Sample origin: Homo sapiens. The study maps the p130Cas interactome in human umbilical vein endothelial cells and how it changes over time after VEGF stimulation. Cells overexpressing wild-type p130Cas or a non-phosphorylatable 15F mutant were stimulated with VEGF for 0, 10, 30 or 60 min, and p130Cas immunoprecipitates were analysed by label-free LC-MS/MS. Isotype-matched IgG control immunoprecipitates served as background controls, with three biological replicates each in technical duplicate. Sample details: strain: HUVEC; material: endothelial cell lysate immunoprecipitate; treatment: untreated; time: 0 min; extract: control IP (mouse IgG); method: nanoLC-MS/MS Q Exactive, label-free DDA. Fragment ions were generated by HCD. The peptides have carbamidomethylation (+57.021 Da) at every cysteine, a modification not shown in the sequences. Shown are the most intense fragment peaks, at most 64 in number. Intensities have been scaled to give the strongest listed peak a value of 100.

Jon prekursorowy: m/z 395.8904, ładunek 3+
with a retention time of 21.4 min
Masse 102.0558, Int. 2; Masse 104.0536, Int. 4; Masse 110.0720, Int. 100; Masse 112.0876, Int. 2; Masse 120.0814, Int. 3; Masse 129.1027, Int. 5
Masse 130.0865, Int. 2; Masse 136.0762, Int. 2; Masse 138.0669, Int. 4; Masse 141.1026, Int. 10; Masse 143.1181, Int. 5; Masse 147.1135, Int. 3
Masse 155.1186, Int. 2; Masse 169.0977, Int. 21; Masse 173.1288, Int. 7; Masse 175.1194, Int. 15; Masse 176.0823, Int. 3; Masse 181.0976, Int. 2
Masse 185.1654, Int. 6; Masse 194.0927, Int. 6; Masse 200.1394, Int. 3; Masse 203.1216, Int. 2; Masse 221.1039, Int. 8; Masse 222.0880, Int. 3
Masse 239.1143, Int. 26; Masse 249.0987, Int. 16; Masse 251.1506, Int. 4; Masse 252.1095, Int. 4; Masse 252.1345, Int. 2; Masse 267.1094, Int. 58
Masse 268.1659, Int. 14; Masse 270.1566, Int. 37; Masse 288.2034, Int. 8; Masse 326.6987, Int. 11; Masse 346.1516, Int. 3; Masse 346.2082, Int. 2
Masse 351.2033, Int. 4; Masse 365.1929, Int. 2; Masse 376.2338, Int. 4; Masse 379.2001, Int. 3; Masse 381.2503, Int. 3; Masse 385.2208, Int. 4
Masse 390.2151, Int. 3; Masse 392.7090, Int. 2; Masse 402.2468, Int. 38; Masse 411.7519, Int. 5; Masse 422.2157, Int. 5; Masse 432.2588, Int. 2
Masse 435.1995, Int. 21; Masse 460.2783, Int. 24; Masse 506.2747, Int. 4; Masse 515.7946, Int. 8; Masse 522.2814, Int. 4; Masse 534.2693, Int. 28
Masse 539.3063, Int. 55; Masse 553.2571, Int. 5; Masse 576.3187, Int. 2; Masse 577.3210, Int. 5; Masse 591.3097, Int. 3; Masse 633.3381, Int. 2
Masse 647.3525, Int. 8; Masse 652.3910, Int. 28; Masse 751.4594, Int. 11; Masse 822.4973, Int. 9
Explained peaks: imm H = 110.0720 | b2 = 267.1094 | y4 = 539.3063 | y3 = 402.2468 | y4²⁺ = 270.1566 | y5 = 652.3910 | b5 = 534.2693 | a2 = 239.1143 | y8²⁺ = 460.2783 | b4 = 435.1995 | int PA = 169.0977 | b2-H2O = 249.0987 | y1 = 175.1194 | int PAV = 268.1659 | y6 = 751.4594 | y5²⁺ = 326.6987 | int PA-CO = 141.1026 | y7 = 822.4973 | y9-H2O²⁺ = 515.7946 | b6 = 647.3525 | y2 = 288.2034 | y7²⁺ = 411.7519 | y4-NH3 = 522.2814 | y6²⁺ = 376.2338 | b9²⁺ = 506.2747 | y3-NH3 = 385.2208 | int HN = 252.1095 | int LH = 251.1506 | precursor-NH3³⁺ = 390.2151 | b3-H2O = 346.1516 | int PAVL = 381.2503 | imm E = 102.0558 | imm R-NH3 = 112.0876 | int LHN = 365.1929 | b7²⁺ = 392.7090
Plausible peptides:
1) HEPAVLHNLR - 0.99
Mods: none
Elemental formula: C52H84N18O14
Precursor error: +6.7 ppm
Bonds covered: 8 of 9
Precursor neutral mass: 1184.649 Da